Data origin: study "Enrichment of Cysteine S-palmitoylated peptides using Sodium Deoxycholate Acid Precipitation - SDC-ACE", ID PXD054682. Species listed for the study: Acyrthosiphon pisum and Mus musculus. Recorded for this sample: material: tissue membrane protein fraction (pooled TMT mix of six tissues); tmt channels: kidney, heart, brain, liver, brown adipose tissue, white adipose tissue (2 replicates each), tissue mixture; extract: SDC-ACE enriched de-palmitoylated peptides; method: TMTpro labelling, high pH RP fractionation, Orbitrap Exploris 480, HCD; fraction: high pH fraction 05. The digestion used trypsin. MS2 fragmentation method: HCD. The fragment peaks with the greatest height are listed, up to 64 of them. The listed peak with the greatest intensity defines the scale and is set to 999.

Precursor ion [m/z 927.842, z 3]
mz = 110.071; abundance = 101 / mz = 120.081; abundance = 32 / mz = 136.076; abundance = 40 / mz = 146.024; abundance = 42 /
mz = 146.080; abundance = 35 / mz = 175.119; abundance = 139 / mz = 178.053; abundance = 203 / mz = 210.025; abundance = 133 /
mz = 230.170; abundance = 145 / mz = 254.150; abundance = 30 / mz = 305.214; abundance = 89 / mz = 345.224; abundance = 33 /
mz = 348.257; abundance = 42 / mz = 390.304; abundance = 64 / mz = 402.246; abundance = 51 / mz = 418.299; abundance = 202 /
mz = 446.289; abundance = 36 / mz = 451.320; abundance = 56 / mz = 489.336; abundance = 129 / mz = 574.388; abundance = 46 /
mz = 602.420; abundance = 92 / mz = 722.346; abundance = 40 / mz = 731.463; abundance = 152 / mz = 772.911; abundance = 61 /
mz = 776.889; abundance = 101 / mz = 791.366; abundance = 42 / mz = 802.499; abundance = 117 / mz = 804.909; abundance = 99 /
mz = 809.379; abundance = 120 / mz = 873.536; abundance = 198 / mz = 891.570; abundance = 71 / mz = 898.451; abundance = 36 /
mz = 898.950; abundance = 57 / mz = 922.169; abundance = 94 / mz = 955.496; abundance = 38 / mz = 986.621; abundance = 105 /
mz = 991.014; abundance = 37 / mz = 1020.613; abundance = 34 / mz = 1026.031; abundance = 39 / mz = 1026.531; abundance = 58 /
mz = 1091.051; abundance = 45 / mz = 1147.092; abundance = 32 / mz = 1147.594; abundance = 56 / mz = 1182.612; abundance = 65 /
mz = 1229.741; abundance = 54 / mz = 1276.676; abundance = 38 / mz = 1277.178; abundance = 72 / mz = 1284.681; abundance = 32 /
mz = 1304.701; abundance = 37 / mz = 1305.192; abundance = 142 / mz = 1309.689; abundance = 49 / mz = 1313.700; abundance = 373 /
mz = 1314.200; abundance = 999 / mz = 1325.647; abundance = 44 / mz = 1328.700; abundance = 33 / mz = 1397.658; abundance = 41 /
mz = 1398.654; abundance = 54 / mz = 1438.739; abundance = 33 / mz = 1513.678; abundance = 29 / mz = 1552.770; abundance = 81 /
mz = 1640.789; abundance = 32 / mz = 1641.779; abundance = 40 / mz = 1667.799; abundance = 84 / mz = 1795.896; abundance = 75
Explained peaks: y(1) 175.12, y(3) 345.22, y(4) 402.25, y(6) 891.57, y(6)++ 446.29, y(7) 1020.61, y(9) 1309.69, y(10) 1438.74, y(11) 1552.77, y(11)++ 776.89, y(12) 1667.80, b(9) 1229.74, parent-NH3+++ 922.17, intact tag 305.21
Hits:
1) LALEAAIK(tmtpro)DNEC(cam)EEGK(tmtpro)GGIR, 90%
Modified residues: a TMTpro tag on K8, carbamidomethylation on C12 and a TMTpro tag on K16
Formula: C106[13C]14H203N29[15N]4O39S
Monoisotopic mass: 2780.4988 Da
Matched intensity: 16%
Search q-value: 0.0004
Protein: Solute carrier family 12 member 1 (Slc12a1, P55014)
Position in protein: 835-854
Organism: Mus musculus
Residues the ladder does not order: L1-K8, C12-E13, G15-K16, G18-I19